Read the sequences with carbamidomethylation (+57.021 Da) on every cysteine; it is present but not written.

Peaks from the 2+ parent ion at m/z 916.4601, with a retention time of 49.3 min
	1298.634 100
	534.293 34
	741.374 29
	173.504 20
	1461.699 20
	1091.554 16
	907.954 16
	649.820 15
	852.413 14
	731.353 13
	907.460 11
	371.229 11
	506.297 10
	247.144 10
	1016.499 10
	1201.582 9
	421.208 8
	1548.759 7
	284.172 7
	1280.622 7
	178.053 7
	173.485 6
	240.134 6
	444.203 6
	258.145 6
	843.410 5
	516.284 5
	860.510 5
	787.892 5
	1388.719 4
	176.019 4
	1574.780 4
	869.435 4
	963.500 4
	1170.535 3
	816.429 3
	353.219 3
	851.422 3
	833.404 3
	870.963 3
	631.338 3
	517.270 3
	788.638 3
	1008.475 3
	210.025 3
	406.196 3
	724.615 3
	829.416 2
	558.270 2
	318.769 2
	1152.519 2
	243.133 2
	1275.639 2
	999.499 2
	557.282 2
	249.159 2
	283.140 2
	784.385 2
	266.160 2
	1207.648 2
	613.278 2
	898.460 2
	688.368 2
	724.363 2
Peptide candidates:
1) KEIYPGQFQPSLCHK | 99%
PTMs: only the fixed ones | Formula: C83H126N22O23S | Theoretical neutral mass: 1830.9087 Da | Error: -1.7 ppm | Matched intensity: 80% | Backbone bonds with an ion: 13 of 14 | Taxon: Homo sapiens | Peptide ends: one end was not made by the enzyme
Interpreted peaks: b(2)-H2O = 240.134; int EI = 243.133; b(2) = 258.145; y(2)-H2O = 266.160; int PGQ = 283.140; y(2) = 284.172; b(3)-H2O = 353.219; b(3) = 371.229; int EIY = 406.196; y(3) = 444.203; a(4) = 506.297; b(4)-H2O = 516.284; b(4)-NH3 = 517.270; b(4) = 534.293; y(4) = 557.282; int PGQFQ = 558.270; y(11)²⁺ = 649.820; b(6) = 688.368; y(12)²⁺ = 731.353; y(6) = 741.374; y(13)²⁺ = 787.892; b(7) = 816.429; b(14)²⁺ = 843.410; y(7)-H2O = 851.422; y(14)²⁺ = 852.413; y(7) = 869.435; precursor-H2O²⁺ = 907.460; precursor-NH3²⁺ = 907.954; b(8) = 963.500; y(8) = 1016.499; b(9) = 1091.554; y(10) = 1201.582; b(11) = 1275.639; y(11)-H2O = 1280.622; y(11) = 1298.634; b(12) = 1388.719; y(12) = 1461.699; b(13) = 1548.759; y(13) = 1574.780

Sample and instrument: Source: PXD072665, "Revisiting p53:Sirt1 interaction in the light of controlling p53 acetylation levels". Sample from Homo sapiens. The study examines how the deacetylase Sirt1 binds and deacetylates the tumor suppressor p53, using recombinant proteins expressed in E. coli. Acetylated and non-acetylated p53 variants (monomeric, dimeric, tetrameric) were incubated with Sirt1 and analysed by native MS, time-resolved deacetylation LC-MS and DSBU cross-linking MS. Conditions of this sample: material: recombinant acetylated p53 with Sirt1; genotype: p53 wild type (tetrameric), acetylated by p300; treatment: Sirt1 deacetylation with NAD+; time: 0 min after Sirt1 addition; extract: ArgC digest. Fragmented by HCD.